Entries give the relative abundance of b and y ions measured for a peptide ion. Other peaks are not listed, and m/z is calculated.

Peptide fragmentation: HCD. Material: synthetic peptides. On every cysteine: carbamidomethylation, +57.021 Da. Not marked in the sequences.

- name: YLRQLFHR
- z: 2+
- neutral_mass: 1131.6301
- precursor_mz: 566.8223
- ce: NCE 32
   mass/charge      Abundance            ion
       175.119            100             y1
       277.155              8             b2
       312.178             14             y2
       428.749              6         y6(2+)
       433.256             15             b3
       459.246             13             y3
       479.767              7         b7(2+)
       485.291              4         y7(2+)
       561.314              6             b4
       572.330             13             y4
       674.398              8             b5
       700.389             29             y5
       821.467             35             b6
       958.526             46             b7

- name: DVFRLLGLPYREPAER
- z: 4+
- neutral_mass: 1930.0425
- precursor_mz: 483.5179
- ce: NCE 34
   mass/charge      Abundance            ion
       175.119             16             y1
       215.103              6             b2
       259.640              2         b4(2+)
       316.182              2         b5(2+)
       339.842             11         y8(3+)
       375.199              1             y3
       379.201              1         y6(2+)
       460.733              6         y7(2+)
       472.251              6             y4
       509.259             66         y8(2+)
       518.272              6             b4
       523.967              4        y13(3+)
       565.801              2         y9(2+)
       572.990            100        y14(3+)
       594.312             35        y10(2+)
       606.012              2        y15(3+)
       631.356              8             b5
       650.854              3        y11(2+)
       707.396              4        y12(2+)
       744.440              1             b6
       801.462             15             b7
       914.546              2             b8

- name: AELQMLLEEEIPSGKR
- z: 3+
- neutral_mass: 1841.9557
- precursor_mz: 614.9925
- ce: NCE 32
   mass/charge      Abundance            ion
       175.119              9             y1
       201.087             49             b2
       272.664             16         y5(2+)
       314.171              7             b3
       329.206              3         y6(2+)
       360.235              2             y3
       442.230              4             b4
       447.267              6             y4
       458.248              2         y8(2+)
       522.770              7         y9(2+)
       544.320            100             y5
       573.270              3             b5
       579.312             15        y10(2+)
       635.854             13        y11(2+)
       657.404             16             y6
       686.354              5             b6
       701.374             23        y12(2+)
       765.403             11        y13(2+)
       786.447             16             y7
       799.438              3             b7
       821.945             11        y14(2+)
       886.467              3        y15(2+)
       915.489             23             y8
       928.481              6             b8
      1044.532             27             y9
      1057.523              2             b9
      1157.616             16            y10
      1270.700              6            y11
      1401.741              5            y12